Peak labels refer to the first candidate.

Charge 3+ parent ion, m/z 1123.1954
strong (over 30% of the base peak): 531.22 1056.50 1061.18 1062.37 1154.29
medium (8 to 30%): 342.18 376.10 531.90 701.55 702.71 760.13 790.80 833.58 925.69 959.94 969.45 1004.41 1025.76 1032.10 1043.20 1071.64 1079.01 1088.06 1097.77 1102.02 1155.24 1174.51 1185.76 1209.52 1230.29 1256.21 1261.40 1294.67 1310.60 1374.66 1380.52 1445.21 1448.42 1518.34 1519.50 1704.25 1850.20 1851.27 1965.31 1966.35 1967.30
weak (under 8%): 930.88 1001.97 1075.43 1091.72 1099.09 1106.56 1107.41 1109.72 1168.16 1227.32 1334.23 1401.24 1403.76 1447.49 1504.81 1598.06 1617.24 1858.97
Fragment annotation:
- 376.10: y1
- 531.22: y7^2
- 925.69: y14^2
- 1032.10: b15^2
- 1061.18: y7
- 1075.43: y17^2
- 1097.77: b16^2
- 1154.29: b17^2
- 1174.51: y8
- 1447.49: b9
Interpretation: [+229.1629]-EFYQC[+57.0215]DFDIAGQFDPMIPDAEC[+57.0215]LK[+229.1629] - 90%
Monoisotopic mass: 3366.5653 Da; Mass error: -0.3 ppm; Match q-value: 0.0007; Stretches of unproven order: E1-F7, D8-I9, G11-P15, P18-L23

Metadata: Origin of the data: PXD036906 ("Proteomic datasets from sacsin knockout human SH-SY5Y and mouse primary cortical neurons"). The sample under study is from Mus musculus. Proteins were digested with trypsin. Ion dissociation was performed by CID. Fragment tolerance: 0.5 m/z.